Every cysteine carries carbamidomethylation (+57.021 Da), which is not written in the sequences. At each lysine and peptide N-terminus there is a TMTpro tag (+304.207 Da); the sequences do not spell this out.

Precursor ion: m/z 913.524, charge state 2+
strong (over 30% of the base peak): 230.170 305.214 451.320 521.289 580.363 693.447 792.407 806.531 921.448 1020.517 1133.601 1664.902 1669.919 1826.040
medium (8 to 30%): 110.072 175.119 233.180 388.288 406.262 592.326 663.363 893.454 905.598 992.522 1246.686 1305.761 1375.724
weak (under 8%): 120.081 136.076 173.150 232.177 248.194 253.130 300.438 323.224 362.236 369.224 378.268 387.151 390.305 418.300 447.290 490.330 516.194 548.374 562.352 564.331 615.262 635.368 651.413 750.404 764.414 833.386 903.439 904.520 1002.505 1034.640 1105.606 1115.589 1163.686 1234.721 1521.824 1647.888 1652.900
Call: TDAAEEVLLEK
Match confidence: 0.99
Modifications: only the fixed ones; Matched intensity: 75%; Bonds covered: 10 of 10; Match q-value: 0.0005; Taxon: Homo sapiens; Precursor neutral mass: 1825.033 Da
Fragment ions:
- whole tag, 305.214
- a1, 378.268
- internal DAAE, 387.151
- b1, 406.262
- y1, 451.320
- b2, 521.289
- y2-H2O, 562.352
- a3, 564.331
- y2, 580.363
- b3, 592.326
- a4, 635.368
- b4, 663.363
- y3, 693.447
- a5, 764.414
- b5, 792.407
- y4, 806.531
- a6, 893.454
- b6-H2O, 903.439
- parent-H2O 2+, 904.520
- y5, 905.598
- b6, 921.448
- a7, 992.522
- b7-H2O, 1002.505
- b7, 1020.517
- y6, 1034.640
- a8, 1105.606
- b8-H2O, 1115.589
- b8, 1133.601
- y7, 1163.686
- y8, 1234.721
- b9, 1246.686
- y9, 1305.761
- b10, 1375.724
- parent, 1826.040

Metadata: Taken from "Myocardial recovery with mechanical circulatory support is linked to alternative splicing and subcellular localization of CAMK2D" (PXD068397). Species: Homo sapiens. Peptides were generated by digestion with trypsin. Instrument = Q Exactive HF-X. The software merged each recognised isotope cluster into one peak at charge 1.